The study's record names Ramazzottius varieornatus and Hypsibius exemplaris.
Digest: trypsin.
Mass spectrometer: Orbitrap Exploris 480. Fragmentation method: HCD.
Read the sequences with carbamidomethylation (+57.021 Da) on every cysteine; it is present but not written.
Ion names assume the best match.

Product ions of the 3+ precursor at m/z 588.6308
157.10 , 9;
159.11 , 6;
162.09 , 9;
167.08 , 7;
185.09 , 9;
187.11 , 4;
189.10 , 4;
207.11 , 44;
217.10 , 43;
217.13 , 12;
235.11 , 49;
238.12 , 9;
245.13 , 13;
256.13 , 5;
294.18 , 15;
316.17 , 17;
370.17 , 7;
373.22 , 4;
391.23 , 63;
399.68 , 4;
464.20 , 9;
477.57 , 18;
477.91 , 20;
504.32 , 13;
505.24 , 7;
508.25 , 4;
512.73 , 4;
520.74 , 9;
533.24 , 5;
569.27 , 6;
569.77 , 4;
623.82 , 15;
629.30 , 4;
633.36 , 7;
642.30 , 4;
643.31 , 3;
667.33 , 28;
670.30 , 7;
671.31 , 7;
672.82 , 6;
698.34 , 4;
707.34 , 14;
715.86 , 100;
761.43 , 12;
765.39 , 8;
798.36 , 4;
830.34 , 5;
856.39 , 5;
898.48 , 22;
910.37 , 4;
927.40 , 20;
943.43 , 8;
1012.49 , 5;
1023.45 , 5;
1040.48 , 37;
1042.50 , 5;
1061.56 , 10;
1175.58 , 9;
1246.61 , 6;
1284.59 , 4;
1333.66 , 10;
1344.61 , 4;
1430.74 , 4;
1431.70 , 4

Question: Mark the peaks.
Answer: 157.10 -> PS-CO internal; 159.11 -> SV-CO internal; 167.08 -> PS-H2O internal; 185.09 -> PS internal; 187.11 -> SV internal; 207.11 -> a2; 217.10 -> b2-H2O; 217.13 -> PF-CO internal; 235.11 -> b2; 238.12 -> PSA-H2O internal; 245.13 -> PF internal; 256.13 -> PSA internal; 294.18 -> y2; 316.17 -> b3-H2O; 370.17 -> PSAN internal; 373.22 -> y3-H2O; 391.23 -> y3; 477.57 -> y12^3; 477.91 -> y12^3 M+1; 504.32 -> y4; 508.25 -> HQEL internal; 533.24 -> PSANY internal; 623.82 -> y10^2; 633.36 -> y5; 667.33 -> y11^2; 670.30 -> PSANYH internal; 707.34 -> y12-NH3^2; 715.86 -> y12^2; 761.43 -> y6; 765.39 -> y13^2; 898.48 -> y7; 1061.56 -> y8; 1175.58 -> y9; 1246.61 -> y10; 1333.66 -> y11

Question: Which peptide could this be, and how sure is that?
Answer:
1) FSVPSANYHQELPFK, probability 99%